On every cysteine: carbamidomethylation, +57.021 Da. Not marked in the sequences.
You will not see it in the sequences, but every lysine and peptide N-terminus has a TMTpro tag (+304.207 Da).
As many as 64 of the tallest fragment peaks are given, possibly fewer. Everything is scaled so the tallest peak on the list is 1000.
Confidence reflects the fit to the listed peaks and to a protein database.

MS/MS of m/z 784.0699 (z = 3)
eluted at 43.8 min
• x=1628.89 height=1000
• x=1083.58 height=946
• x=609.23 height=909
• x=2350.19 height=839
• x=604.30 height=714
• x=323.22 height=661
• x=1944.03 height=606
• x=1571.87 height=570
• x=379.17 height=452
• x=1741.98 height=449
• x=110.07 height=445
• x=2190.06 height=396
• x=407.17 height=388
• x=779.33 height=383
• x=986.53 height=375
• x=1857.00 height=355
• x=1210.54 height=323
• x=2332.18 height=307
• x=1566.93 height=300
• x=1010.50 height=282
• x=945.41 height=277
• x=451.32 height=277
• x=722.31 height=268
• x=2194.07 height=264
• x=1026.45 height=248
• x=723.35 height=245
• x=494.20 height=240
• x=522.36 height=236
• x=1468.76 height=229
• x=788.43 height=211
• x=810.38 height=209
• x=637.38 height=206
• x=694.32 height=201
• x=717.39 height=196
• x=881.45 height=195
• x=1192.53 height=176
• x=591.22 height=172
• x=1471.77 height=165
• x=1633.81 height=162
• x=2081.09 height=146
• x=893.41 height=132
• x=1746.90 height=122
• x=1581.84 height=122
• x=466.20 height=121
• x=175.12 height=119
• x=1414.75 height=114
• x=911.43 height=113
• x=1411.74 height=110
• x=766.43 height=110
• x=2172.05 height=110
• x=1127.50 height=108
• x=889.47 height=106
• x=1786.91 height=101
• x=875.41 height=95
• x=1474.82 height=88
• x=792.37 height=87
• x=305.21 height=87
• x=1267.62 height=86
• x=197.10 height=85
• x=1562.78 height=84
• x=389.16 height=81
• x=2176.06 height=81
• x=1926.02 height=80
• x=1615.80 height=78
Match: Q(-nh3)ASHSDLGPSPPTALPSSASR (35%); or something else (65%)
Measured neutral mass: 2349.188 Da
Interpreted peaks: y11 = 1083.58, p = 2350.19, y6 = 604.30, imm(H) = 110.07, y10 = 986.53, y8 = 788.43, y7 = 717.39, b14 = 1633.81, b15 = 1746.90, y1 = 175.12, y9 = 889.47, intact tag = 305.21, b10 = 1267.62, b13 = 1562.78, b14-H2O = 1615.80

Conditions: Sample source (organism): Rattus norvegicus. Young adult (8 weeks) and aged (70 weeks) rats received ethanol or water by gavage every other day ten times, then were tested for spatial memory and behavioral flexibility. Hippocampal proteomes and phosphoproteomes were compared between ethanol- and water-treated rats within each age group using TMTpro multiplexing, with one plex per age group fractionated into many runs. Experimental condition: material: hippocampus; time: aged (70 weeks old at start); tmt mix: ethanol gavage and water gavage rats; fraction: 22. Peptides were generated by digestion with trypsin. What were the spectra measured on? Q Exactive HF.